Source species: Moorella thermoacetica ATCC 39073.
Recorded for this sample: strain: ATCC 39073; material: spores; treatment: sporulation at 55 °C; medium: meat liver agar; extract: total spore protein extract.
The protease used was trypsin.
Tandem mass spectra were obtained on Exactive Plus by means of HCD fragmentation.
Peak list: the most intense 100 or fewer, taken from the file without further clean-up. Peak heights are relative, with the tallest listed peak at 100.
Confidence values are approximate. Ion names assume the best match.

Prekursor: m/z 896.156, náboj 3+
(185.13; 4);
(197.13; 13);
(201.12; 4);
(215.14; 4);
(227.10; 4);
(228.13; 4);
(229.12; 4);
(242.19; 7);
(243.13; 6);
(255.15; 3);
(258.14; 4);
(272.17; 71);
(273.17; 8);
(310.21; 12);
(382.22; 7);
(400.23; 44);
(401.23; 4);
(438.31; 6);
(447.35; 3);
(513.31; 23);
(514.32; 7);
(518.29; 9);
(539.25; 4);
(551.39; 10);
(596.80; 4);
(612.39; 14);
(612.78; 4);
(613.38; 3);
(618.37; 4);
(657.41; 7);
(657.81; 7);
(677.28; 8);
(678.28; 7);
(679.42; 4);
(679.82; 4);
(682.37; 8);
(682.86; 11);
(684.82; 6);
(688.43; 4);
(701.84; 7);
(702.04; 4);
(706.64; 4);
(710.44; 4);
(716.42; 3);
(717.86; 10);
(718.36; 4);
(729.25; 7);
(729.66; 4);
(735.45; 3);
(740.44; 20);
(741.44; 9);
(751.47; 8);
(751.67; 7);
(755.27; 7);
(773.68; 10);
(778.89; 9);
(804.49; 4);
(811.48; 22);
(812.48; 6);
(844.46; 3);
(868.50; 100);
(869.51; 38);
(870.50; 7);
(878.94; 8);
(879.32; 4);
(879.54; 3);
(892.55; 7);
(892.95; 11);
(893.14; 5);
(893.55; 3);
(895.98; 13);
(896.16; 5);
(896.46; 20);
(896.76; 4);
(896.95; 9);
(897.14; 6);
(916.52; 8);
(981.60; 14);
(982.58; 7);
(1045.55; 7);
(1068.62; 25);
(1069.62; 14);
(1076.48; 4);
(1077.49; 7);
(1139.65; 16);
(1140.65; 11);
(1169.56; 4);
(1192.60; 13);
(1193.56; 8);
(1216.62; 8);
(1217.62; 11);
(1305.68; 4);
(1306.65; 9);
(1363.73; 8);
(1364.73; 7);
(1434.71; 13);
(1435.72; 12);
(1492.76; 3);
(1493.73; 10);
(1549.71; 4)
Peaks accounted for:
| m/z | ion |
|---|---|
| 272.17 | y2 +PR |
| 400.23 | y3 +Q |
| 513.31 | y4 +L |
| 612.39 | y5 +V |
| 740.44 | y6 +Q |
| 811.48 | y7 +A |
| 868.50 | y8 +G |
| 981.60 | y9 +L |
| 1068.62 | y10 +S |
| 1139.65 | y11 +A |
| 242.19 | b2 +KL |
| 438.31 | b4 +PV |
| 551.39 | b5 +I |
| 916.52 | b8 +SYD |
| 1045.55 | b9 +E |
| 1192.60 | b10 +M[Oxidation] |
| 596.80 | b10²⁺ |
| 1305.68 | b11 +L |
| 1434.71 | b12 +E |
| 717.86 | b12²⁺ |
| 255.15 | y2-NH3 |
| 382.22 | y3-H2O |
| 185.13 | LA internal |
| 197.13 | PV internal |
| 201.12 | IS internal |
| 215.14 | LE-CO internal |
| 228.13 | QV internal |
| 243.13 | LE internal |
| 258.14 | SLG internal |
| 310.21 | LPV internal |
| 273.17 | y2 M+1 |
| 401.23 | y3 M+1 |
| 514.32 | y4 M+1 |
| 613.38 | y5 M+1 |
| 718.36 | b12²⁺ M+1 |
| 812.48 | y7 M+1 |
| 869.51 | y8 M+1 |
| 870.50 | y8 M+2 |
| 1069.62 | y10 M+1 |
| 1140.65 | y11 M+1 |
| 1435.72 | b12 M+1 |
Peptide call: KLPVISYDEM[Oxidation]LELASLGAQVLQPR, secure
Mods: oxidation on M10 | Chemical formula: C120H200N30O37S | Intensity explained: 62% | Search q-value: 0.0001 | Neutral mass: 2685.446 Da | Order not shown by the fragments: K1-L2, P3-V4, S6-D8, P23-R24